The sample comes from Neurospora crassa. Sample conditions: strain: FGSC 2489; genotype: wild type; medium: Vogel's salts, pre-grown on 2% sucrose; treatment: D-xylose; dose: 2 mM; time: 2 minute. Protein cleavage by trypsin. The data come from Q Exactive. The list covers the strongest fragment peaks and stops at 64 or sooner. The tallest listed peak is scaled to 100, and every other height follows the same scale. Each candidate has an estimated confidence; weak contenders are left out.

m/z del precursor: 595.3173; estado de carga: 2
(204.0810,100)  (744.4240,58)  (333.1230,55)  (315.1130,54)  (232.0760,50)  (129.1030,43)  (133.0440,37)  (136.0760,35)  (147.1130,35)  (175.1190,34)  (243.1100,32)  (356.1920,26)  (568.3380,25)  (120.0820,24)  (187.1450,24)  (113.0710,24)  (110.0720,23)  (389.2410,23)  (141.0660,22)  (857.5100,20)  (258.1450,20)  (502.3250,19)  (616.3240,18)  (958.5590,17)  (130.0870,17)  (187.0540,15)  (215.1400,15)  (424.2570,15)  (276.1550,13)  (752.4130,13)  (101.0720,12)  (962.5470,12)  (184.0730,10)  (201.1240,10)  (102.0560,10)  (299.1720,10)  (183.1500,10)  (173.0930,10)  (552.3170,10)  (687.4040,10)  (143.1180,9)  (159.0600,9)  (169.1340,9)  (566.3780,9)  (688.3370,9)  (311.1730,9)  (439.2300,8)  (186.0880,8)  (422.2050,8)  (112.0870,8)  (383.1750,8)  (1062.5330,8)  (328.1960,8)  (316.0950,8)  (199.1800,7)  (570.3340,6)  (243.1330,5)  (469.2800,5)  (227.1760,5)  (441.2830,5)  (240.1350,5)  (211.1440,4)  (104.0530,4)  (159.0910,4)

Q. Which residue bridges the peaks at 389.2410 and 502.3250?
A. Gap of 113.0840 observed, consistent with residue mass 113.0841 for leucine or isoleucine (L/I).

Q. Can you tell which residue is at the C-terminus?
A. Residue: lysine (K).

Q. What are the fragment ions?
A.
147.1130	y1
276.1550	y2
389.2410	y3
502.3250	y4
687.4040	y6
744.4240	y7
857.5100	y8
958.5590	y9
232.0760	b2
333.1230	b3
129.1030	y1-H2O
130.0870	y1-NH3
258.1450	y2-H2O
315.1130	b3-H2O
133.0440	a1
204.0810	a2
173.0930	int(AT)
186.0880	int(GQ)
187.1450	int(TL-CO)
199.1800	int(LL-CO)
215.1400	int(TL)
227.1760	int(LL)
243.1100	int(GGQ)
243.1330	int(LE)
299.1720	int(GQL)
356.1920	int(LGGQ)
101.0720	Imm-Q
102.0560	Imm-E

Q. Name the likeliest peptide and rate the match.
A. C(cam)ATLGGQLLEK, confident

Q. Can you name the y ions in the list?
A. y1, y2, y3, y4, y6, y7, y8 and y9.